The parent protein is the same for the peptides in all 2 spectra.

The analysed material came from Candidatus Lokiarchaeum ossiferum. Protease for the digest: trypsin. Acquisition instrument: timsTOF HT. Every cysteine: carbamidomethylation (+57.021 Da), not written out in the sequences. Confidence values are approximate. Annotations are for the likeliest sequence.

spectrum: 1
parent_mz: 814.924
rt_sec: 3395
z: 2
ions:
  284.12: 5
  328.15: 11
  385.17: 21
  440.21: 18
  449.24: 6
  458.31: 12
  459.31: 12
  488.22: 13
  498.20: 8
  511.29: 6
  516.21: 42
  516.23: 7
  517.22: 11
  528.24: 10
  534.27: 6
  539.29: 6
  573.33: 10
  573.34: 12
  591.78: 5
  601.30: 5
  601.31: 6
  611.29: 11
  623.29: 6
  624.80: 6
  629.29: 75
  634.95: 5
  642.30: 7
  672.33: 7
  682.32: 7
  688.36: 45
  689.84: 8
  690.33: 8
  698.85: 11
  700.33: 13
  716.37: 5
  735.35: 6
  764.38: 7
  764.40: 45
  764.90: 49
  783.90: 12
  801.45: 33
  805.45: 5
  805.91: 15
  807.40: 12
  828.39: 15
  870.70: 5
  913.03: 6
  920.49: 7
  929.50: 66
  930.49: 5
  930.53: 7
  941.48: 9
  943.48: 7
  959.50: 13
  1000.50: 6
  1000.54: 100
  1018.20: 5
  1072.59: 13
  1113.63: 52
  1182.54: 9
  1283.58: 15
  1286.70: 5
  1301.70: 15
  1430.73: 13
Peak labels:
mz,ion
1000.54,y9+
629.29,b6+
929.50,y8+
1113.63,y10+
764.90,y14++ isotope
764.40,y14++
688.36,y6+
516.21,b5+
801.45,y7+
385.17,b4+
1301.70,y12+
805.91,p-H2O++
828.39,b8+
700.33,b7+
1430.73,y13+
488.22,a5+
573.34,y5+
458.31,y4+
611.29,b6-H2O+
328.15,b3+
528.24,internal-PEGMI
941.48,b9+
498.20,b5-H2O+
672.33,a7+
682.32,b7-H2O+
601.30,a6+
Rank 1: TPEGMIAQLDDGILR
Match confidence: 0.99

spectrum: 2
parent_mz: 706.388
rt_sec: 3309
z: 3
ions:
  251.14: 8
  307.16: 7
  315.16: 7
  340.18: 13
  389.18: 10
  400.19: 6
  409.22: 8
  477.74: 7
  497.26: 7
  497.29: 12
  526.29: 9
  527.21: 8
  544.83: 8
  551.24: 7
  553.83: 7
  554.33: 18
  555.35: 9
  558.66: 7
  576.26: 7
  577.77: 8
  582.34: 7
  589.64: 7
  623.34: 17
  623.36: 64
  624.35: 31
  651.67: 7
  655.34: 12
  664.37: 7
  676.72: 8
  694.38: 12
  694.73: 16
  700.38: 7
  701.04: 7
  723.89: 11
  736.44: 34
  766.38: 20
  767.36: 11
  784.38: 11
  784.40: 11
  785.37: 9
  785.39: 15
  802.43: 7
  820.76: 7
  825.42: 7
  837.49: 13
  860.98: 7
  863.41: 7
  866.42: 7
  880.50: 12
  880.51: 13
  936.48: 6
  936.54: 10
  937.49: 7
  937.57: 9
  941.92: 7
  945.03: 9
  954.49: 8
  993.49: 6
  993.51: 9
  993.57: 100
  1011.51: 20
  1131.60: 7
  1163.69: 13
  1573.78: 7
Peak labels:
mz,ion
993.57,y9+
623.36,y5+
736.44,y6+
1011.51,b10+
766.38,b7-H2O+
340.18,internal-PLE
1163.69,y11+
497.29,y9++
655.34,b6+
880.50,y17++
767.36,b7-NH3+
784.38,b7+
936.54,y8+
526.29,y4+
954.49,b9+
544.83,y10-H2O++
937.49,b9-H2O+ isotope
866.42,b8-NH3+
582.34,y11++
553.83,y10++
700.38,p-H2O+++
993.49,b10-H2O+
936.48,b9-H2O+
Rank 1: QTQSPLEVAGIGSILPEHIK
Match confidence: 0.99

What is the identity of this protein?
Transcription regulator TrmB N-terminal domain-containing protein (NEF87_000855, A0ABY6HMF9).

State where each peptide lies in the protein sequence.
TPEGMIAQLDDGILR (420-434), QTQSPLEVAGIGSILPEHIK (520-539).

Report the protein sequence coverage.
They cover 4% of the protein, 35 of its 894 residues.